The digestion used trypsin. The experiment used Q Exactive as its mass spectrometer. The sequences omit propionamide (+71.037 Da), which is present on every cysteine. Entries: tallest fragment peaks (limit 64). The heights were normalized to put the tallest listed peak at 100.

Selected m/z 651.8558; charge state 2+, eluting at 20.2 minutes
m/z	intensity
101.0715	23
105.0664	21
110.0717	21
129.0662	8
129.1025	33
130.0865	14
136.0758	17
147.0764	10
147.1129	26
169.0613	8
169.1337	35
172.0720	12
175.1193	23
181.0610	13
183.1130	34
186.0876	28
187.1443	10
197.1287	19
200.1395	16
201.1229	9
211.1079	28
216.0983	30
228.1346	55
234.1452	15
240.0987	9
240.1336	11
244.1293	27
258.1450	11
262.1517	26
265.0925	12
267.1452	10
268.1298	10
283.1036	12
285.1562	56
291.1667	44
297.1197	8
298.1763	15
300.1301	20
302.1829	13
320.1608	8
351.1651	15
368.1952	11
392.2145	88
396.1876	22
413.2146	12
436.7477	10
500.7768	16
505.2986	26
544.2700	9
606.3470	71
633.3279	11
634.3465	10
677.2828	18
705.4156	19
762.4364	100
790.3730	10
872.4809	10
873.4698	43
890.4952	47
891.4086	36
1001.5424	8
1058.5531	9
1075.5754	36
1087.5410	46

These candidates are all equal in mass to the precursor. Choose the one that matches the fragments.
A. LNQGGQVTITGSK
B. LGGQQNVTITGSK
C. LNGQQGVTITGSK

It is C, LNGQQGVTITGSK.

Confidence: very strong
Annotation: 101.0715 (immonium Q), 129.1025 (y1-H2O), 130.0865 (y1-NH3), 147.1129 (y1), 172.0720 (internal NG), 183.1130 (internal VT-H2O), 186.0876 (internal GQ), 200.1395 (a2), 201.1229 (internal VT), 211.1079 (b2-NH3), 228.1346 (b2), 234.1452 (y2), 240.1336 (internal GVT-H2O), 258.1450 (internal GVT), 267.1452 (b3-H2O), 268.1298 (b3-NH3), 285.1562 (b3), 291.1667 (y3), 300.1301 (internal NGQ), 392.2145 (y4), 396.1876 (b4-NH3), 413.2146 (b4), 436.7477 (y9-H2O^2+), 500.7768 (y10-H2O^2+), 505.2986 (y5), 606.3470 (y6), 705.4156 (y7), 762.4364 (y8), 872.4809 (y9-H2O), 873.4698 (y9-NH3), 890.4952 (y9), 1058.5531 (y11-NH3), 1075.5754 (y11)